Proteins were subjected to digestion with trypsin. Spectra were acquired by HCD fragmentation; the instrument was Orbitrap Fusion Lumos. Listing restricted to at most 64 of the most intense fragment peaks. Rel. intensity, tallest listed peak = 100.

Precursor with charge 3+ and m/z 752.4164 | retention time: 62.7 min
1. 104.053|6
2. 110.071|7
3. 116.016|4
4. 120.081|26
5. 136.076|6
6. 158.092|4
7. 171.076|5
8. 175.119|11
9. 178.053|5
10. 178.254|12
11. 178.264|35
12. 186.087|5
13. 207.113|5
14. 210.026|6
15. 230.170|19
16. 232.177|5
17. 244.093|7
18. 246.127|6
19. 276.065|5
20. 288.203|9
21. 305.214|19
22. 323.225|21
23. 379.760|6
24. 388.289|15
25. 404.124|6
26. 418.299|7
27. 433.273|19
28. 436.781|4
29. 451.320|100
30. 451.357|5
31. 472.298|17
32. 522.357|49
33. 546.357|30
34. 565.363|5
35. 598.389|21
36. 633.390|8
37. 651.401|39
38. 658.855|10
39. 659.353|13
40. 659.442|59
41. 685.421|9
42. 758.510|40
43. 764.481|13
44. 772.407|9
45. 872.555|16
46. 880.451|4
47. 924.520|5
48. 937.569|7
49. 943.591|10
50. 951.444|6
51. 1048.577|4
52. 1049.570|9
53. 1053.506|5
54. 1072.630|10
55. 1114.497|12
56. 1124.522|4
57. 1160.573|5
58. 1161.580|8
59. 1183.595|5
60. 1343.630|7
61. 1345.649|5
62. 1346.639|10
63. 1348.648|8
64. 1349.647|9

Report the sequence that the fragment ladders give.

Precursor at m/z 752.4164 and 3+, hence neutral mass 2254.227 Da.

The y series goes from the C-terminus, and its starting value is water plus a proton (19.018):
y1 451.320: +432.302 = K(+304.21)
y2 522.357: +71.037 = A
y3 651.401: +129.044 = E
y4 764.481: +113.080 = L/I
y5 924.520: +160.039 = C(+57.02)
y ion 1183.595: +259.075 = a gap that this step does not resolve
How far from the last y ion to MH+? 1071.64 = a gap that this step does not resolve

Start at 1.007 (a proton) and follow the b series from the N-terminus:
b1 433.273: +432.266 = Q with the terminal +304.21
b2 546.357: +113.084 = L/I
b3 659.442: +113.085 = L/I
b4 758.510: +99.068 = V
b5 872.555: +114.045 = N
b6 943.591: +71.036 = A
b7 1072.630: +129.039 = E

Reading, N- to C-terminus: (tmtpro)-QLLVNAE[259.075 Da]C(cam)LEAK(tmtpro) (unresolved stretches are given as masses). L is written for L/I.

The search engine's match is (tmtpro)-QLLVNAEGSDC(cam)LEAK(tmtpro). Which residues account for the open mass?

259.075 Da is GSD, whose residues add up to 259.080.
Whole peptide: calculated 2254.212 Da, measured 2254.227.

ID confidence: 99%
Labelled peaks:
451.320 y1
659.442 b3
522.357 y2
758.510 b4
651.401 y3
546.357 b2
305.214 intact tag
433.273 b1
872.555 b5
764.481 y4
1072.630 b7
943.591 b6
633.390 y3-H2O
924.520 y5
1183.595 y8
186.087 internal NA
276.065 internal DC(cam)
158.092 internal NA-CO